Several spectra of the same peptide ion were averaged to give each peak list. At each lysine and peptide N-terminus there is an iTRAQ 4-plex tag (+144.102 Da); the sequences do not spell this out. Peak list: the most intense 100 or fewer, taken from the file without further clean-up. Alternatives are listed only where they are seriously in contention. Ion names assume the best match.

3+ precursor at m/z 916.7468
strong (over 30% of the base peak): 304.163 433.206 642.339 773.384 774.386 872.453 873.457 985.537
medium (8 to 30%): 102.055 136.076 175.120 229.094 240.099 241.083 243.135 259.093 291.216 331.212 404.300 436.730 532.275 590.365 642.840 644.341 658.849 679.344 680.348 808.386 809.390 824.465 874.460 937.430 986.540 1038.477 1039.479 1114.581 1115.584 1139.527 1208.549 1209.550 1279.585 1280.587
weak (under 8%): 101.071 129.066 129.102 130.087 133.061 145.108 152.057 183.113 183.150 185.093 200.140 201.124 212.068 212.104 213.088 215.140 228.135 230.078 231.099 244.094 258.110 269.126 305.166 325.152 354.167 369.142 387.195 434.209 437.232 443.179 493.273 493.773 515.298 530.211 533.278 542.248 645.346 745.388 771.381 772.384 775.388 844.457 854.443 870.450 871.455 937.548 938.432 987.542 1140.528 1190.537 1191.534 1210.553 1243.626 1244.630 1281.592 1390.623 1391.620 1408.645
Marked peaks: {"175.120": "y1+ +R", "304.163": "y2+ +E", "433.206": "y3+ +E", "532.275": "y4+ +V", "679.344": "y5+ +F", "808.386": "y6+ +E", "937.430": "y7+ +E", "1038.477": "y8+ +T", "1139.527": "y9+ +T", "331.212": "b2+ +VS", "515.298": "b4+ +PS", "644.341": "b5+ +E", "773.384": "b6+ +E", "872.453": "b7+ +V", "985.537": "b8+ +I", "1114.581": "b9+ +E", "1243.626": "b10+ +E", "1208.549": "y10-H3PO4+", "1279.585": "y11-H3PO4+", "854.443": "b7-H2O+", "745.388": "a6+", "844.457": "a7+", "185.093": "internal-SP", "213.088": "internal-TE-H2O", "215.140": "internal-IE-CO", "231.099": "internal-TE", "240.099": "internal-EQ-H2O", "241.083": "internal-EE-H2O", "243.135": "internal-IE", "258.110": "internal-EQ", "259.093": "internal-EE", "443.179": "internal-PSEE", "542.248": "internal-PSEEV", "101.071": "Q immonium", "102.055": "E immonium", "145.108": "cleaved tag", "305.166": "y2+ iso1", "434.209": "y3+ iso1", "533.278": "y4+ iso1", "645.346": "b5+ iso1", "680.348": "y5+ iso1", "774.386": "b6+ iso1", "775.388": "b6+ iso2", "809.390": "y6+ iso1", "873.457": "b7+ iso1", "874.460": "b7+ iso2", "938.432": "y7+ iso1", "986.540": "b8+ iso1", "987.542": "b8+ iso2", "1039.479": "y8+ iso1", "1115.584": "b9+ iso1", "1140.528": "y9+ iso1", "1209.550": "y10-H3PO4+ iso1", "1210.553": "y10-H3PO4+ iso2", "1244.630": "b10+ iso1", "1280.587": "y11-H3PO4+ iso1", "1281.592": "y11-H3PO4+ iso2"}
Potential peptides:
* VSPSEEVIEEQAS[Phospho]TTEEFVEER: fairly confident, 95%
Modified residues: phosphorylation on S13 | Chemical formula: C110[13C]3H179N27[15N]O49P | Explained intensity: 72% | Order not fixed by the main ion series: V1-S2, P3-S4, Q11-S13

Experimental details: Sample source (organism): Plasmodium falciparum. The spectra were recorded with HCD fragmentation.